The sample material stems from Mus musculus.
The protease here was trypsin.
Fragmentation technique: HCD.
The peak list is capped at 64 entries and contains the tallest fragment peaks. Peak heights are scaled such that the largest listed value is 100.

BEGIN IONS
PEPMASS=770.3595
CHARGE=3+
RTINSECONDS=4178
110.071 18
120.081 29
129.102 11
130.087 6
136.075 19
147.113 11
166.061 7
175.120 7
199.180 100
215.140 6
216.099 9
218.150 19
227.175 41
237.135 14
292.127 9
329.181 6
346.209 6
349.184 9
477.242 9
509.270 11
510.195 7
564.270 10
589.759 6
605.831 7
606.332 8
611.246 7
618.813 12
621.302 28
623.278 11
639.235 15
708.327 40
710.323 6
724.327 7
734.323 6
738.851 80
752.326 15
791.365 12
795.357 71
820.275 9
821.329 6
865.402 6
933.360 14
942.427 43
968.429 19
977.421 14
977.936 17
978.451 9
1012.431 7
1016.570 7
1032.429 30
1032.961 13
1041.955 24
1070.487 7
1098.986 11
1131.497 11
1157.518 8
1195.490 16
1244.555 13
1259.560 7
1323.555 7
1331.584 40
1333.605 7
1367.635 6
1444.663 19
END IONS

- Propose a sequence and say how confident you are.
  LLEGEDAHLSSSQFSSGSQSSR (99%)

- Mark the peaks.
  110.071 is imm(H); 120.081 is imm(F); 175.120 is y1; 199.180 is a2; 216.099 is int(SQ); 227.175 is b2; 349.184 is y3; 477.242 is y4; 564.270 is y5; 621.302 is y6; 708.327 is y7; 791.365 is y15 2+; 795.357 is y8; 865.402 is b8; 942.427 is y9; 968.429 is y19-H2O 2+; 977.421 is y19 2+; 1032.961 is y20-H2O 2+; 1041.955 is y20 2+; 1070.487 is y10; 1157.518 is y11; 1244.555 is y12; 1331.584 is y13; 1367.635 is b13; 1444.663 is y14

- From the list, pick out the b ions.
  b2, b8 and b13.

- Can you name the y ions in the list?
  y1, y3, y4, y5, y6, y7, y8, y9, y10, y11, y12, y13, y14, y15, y19 and y20.

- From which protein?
  Keratin, type I cytoskeletal 14 (KRT14, P02533, Homo sapiens), residues 418 to 439 (not unique: other genes encoding it, 1).

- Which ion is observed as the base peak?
  Ion: a2. m/z: 199.180. Corresponds to the first 2 residues (LL), charge 1+, minus CO.